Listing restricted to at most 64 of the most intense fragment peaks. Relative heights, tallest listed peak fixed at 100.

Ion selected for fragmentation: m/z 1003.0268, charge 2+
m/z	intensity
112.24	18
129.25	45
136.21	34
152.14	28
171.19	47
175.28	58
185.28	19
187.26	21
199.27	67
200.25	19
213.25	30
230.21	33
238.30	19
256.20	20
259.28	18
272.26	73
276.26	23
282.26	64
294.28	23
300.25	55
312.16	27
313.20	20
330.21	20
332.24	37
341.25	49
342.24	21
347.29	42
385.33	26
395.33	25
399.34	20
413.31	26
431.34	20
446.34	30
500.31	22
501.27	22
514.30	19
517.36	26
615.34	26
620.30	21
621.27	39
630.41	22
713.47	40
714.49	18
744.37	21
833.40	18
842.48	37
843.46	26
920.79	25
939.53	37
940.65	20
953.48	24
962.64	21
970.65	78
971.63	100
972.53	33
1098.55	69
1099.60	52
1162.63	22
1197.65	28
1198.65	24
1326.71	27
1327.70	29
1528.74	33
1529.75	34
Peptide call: TPTISDEVKQEM[+15.9949]LAVATR, probability 90%
Elemental formula: C84H145N23O31S
Monoisotopic mass: 2004.0198 Da
Mass error: +9.6 ppm
Matched intensity: 43%
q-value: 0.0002
From protein: Outer membrane lipoprotein Blc (blc, P0A902)
Location: 144-161
Protein's organism: Escherichia coli
Fragment assignments:
a2: 171.19
y1: 175.28
b2: 199.27
y2-NH3: 259.28
a3: 272.26
y2: 276.26
b3-H2O: 282.26
b3: 300.25
y3-NH3: 330.21
y3: 347.29
a4: 385.33
b4-H2O: 395.33
b4: 413.31
y4: 446.34
b5: 500.31
y5: 517.36
b6: 615.34
y6: 630.41
b7: 744.37
b8: 843.46
b9-H2O: 953.48
b9: 971.63
b9 M+1: 972.53
y10: 1162.63

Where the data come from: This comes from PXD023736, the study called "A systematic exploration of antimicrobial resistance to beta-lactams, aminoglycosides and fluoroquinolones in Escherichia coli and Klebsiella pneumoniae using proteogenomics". Source organism: Escherichia coli. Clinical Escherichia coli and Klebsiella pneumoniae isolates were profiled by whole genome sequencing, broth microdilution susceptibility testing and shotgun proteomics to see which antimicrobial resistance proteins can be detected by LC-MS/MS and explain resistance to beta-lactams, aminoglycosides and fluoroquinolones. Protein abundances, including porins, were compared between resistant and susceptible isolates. Experimental condition: material: cell pellet; medium: Mueller-Hinton II broth; time: overnight culture. For digestion, trypsin was used. Note that the data were acquired on Orbitrap Fusion Lumos with HCD fragmentation. Expect fragment mass errors of up to 0.5 m/z.